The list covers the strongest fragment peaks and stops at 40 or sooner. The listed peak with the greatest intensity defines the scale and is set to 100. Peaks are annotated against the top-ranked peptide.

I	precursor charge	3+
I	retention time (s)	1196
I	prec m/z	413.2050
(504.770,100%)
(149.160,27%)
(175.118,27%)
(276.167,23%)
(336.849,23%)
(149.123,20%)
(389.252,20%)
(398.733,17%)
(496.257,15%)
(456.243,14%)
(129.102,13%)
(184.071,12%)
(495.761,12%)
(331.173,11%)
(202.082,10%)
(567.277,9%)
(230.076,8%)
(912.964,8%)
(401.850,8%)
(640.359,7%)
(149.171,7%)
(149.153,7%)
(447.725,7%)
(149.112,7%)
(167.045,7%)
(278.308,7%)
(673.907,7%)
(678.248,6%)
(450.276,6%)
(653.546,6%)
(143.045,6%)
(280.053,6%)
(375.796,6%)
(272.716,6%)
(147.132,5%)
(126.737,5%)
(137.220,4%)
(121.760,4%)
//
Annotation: 175.118: y1, 202.082: a2, 230.076: b2, 276.167: y2, 336.849: y8^3+, 389.252: y3, 398.733: y6^2+, 447.725: y7-NH3^2+, 456.243: y7^2+, 495.761: y8-H2O^2+, 496.257: y8-NH3^2+, 504.770: y8^2+, 640.359: y5
Best hit: NDPDRNHLTR
Probability: 99%
Alternative assignments: none found
Theoretical neutral mass: 1236.5959 Da | Error: -2.2 ppm | Explained intensity: 58% | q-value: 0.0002 | Protein: Basigin (BSG, P35613) | Organism: Homo sapiens | Specificity: one end was not made by the enzyme

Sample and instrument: Sample source (organism): Homo sapiens. Sample conditions: material: retinal pigment epithelium, organelle-enriched fraction; clinical group: early AMD (Minnesota Grading System stage 2). Proteins were subjected to digestion with trypsin. Run on Orbitrap Fusion Lumos.